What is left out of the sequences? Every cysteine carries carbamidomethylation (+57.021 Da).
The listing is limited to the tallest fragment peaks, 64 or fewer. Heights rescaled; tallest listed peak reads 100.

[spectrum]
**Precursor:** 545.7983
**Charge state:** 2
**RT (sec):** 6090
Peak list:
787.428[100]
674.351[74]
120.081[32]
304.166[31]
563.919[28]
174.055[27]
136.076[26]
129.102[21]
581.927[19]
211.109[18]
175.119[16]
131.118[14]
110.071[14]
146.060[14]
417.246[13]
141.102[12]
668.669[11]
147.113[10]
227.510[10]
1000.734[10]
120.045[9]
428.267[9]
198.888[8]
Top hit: LW[Trp->Kynurenin]IQELER
Certainty: probable
Close rivals: none in contention
Mods: oxidation to kynurenine on W2
Chemical formula: C49H79N13O15
Precursor mass error: +0.2 ppm
Intensity explained: 44%
Bond coverage: 5 of 7
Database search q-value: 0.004
Source protein: Respiratory supercomplex factor 1, mitochondrial (RCF1, Q03713)
Location: 109-116
Neutral mass: 1089.582 Da
Residues the ladder does not order: L1-W2, Q4-E5
Fragment ions:
175.119: y(1)+
304.166: b(2)+
417.246: b(3)+
674.351: b(5)+
787.428: b(6)+

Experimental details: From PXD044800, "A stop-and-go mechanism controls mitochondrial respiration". The specimen is from Saccharomyces cerevisiae. Sample details: material: mitochondria. The peptides result from digestion with trypsin. Measured on Orbitrap Exploris 480.